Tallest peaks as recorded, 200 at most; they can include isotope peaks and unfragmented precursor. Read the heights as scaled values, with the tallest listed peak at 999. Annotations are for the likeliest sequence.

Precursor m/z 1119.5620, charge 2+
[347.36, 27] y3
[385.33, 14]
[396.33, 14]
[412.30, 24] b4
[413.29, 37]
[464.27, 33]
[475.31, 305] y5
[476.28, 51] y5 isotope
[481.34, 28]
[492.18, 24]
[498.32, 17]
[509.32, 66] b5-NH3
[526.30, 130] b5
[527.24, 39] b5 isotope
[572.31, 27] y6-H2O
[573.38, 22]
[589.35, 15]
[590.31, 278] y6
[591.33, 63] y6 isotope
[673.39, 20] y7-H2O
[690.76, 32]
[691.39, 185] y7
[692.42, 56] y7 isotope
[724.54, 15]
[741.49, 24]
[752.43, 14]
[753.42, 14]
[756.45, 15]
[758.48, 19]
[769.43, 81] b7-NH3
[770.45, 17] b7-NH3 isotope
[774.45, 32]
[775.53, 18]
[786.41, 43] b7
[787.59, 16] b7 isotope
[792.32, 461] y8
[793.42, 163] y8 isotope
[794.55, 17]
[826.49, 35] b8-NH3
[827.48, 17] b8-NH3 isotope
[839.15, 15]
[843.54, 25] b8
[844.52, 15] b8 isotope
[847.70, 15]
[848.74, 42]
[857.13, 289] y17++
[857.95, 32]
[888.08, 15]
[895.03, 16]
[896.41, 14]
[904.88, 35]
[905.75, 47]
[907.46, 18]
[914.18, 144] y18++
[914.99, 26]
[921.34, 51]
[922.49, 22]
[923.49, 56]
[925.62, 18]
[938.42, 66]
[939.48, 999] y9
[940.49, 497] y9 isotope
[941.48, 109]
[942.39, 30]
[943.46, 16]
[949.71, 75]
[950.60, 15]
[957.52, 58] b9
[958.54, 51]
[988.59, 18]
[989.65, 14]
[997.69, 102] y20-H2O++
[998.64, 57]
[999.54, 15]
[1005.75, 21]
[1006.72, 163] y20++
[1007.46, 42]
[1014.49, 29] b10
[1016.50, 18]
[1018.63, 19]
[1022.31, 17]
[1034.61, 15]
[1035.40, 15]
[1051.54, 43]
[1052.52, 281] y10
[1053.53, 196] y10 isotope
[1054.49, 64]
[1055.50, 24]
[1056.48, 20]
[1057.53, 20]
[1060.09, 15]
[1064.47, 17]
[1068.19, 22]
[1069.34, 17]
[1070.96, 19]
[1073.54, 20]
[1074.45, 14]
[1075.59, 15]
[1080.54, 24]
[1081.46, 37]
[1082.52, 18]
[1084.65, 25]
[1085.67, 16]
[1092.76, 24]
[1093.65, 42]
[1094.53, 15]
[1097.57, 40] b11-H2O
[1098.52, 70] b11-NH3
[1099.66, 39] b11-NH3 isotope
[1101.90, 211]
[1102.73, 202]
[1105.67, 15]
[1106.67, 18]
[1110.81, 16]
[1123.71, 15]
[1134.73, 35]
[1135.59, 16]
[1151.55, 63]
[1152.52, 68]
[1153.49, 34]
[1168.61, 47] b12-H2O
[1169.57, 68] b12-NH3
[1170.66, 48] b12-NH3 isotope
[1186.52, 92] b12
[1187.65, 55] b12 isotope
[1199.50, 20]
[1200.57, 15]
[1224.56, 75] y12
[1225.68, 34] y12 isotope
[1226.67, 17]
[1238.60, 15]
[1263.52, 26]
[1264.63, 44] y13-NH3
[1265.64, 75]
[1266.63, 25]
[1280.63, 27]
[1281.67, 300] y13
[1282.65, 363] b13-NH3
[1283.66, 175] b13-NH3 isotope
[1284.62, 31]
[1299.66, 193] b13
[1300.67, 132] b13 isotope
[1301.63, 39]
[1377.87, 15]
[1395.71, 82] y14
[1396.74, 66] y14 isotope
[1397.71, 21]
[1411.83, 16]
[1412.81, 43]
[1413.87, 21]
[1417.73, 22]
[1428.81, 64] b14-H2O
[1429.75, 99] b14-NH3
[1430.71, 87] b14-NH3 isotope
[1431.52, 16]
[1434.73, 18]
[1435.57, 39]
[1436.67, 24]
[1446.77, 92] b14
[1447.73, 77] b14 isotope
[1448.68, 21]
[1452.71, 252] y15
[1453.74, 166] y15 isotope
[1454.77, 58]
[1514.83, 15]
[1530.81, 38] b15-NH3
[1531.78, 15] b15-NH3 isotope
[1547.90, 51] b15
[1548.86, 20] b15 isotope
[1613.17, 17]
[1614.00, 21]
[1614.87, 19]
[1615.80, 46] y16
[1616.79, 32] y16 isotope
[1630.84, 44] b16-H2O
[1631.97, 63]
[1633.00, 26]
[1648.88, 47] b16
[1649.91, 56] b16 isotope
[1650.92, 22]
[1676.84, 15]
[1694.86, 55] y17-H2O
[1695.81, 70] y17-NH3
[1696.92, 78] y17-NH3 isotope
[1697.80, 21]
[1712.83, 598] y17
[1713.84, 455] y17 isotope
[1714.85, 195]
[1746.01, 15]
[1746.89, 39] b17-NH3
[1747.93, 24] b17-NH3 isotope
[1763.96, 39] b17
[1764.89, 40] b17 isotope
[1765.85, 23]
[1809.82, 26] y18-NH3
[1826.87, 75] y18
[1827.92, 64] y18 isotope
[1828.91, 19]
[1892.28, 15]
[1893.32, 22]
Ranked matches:
#1 LINANPYGNGTAIFTTN(deam)GATAR (confidence 0.98)
PTMs: deamidation on N17; Theoretical neutral mass: 2237.1077 Da; Explained intensity: 72%; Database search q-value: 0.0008

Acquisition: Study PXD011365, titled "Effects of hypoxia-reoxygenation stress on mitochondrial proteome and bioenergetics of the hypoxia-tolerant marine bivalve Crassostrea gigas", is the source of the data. The sample was prepared from Magallana gigas. Recorded for this sample: material: gill mitochondria; extract: phosphoprotein-enriched mitochondrial proteins. Enzymatic digestion was performed using trypsin. Low-resolution MS/MS; allow 0.5 m/z on fragment masses.